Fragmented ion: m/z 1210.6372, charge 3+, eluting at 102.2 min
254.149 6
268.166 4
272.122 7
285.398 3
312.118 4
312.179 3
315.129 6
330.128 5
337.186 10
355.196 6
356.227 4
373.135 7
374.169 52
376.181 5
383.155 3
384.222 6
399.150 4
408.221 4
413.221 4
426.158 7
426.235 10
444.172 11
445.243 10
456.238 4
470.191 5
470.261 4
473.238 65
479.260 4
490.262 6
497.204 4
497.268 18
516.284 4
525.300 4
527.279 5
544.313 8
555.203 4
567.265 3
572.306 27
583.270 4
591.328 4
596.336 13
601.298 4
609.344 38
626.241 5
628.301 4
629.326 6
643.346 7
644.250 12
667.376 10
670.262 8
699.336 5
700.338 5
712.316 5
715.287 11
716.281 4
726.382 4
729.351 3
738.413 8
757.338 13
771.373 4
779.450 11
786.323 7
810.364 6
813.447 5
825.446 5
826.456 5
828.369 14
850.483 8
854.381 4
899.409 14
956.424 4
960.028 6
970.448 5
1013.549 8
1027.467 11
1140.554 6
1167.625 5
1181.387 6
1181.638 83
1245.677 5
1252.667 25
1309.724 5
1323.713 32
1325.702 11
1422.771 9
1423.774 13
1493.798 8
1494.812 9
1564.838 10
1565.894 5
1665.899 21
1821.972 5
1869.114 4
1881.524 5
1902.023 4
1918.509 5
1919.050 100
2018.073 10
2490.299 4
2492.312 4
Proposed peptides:
1. GGEEAEALAAAGIPFEVVPGVTAAVAAPAYAGIPVTHR | confident, 99%
Monoisotopic mass: 3628.8889 Da; Error: +0.2 ppm; Bonds covered: 24 of 37; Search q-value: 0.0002; Stretches of unproven order: G1-E4, E6-A7, P14-V18, G20-V21, P28-A29, G32-I33, P34-V35, H37-R38
Ions assigned:
  1919.050 y20+
  1181.638 y11+
  473.238 internal PFEV
  374.169 internal PFE
  609.344 y5+
  1323.713 y13+
  572.306 internal PFEVV
  1252.667 y12+
  1665.899 y17+
  497.268 internal PGVTAA
  899.409 b10+
  828.369 b9+
  1423.774 y14+ 13C
  757.338 b8+
  644.250 b7+
  779.450 y7+
  444.172 b5+
  1027.467 b12+
  1564.838 y16+
  426.235 internal PGVTA
  1422.771 y14+
  1494.812 y15+ 13C
  850.483 y8+
  738.413 y15-H2O++
  1493.798 y15+
  1013.549 y9+
  426.158 b5-H2O+
  272.122 internal AEA
  373.135 b4+
  960.028 y20++
  1140.554 b13+
  355.196 internal PGVT
  254.149 internal VPG
  810.364 b9-H2O+
  1821.972 y19+
  970.448 b11+
  626.241 b7-H2O+
  1245.677 y25++
  330.128 internal EEA
  555.203 b6-H2O+
  591.328 y11++
  268.166 internal GIP
  1902.023 y20-NH3+
  312.118 internal EEA-H2O
  413.221 y3+
  312.179 y2+

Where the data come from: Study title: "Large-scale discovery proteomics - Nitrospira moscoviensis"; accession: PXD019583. The biological material was derived from Nitrospira moscoviensis. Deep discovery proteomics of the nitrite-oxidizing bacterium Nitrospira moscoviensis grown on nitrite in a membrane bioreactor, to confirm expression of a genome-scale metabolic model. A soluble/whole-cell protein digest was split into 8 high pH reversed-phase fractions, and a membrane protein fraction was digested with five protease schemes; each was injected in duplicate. Sample details: run type: fraction series; strain: M-1; genome: NZ_CP011801.1; material: cells; medium: NOB mineral salts medium with nitrite; setting: membrane bioreactor, steady state; extract: soluble protein fraction, high pH reversed-phase fractionated; fraction: high pH fraction 7. The proteins were cleaved with trypsin. The spectra were recorded on Q Exactive.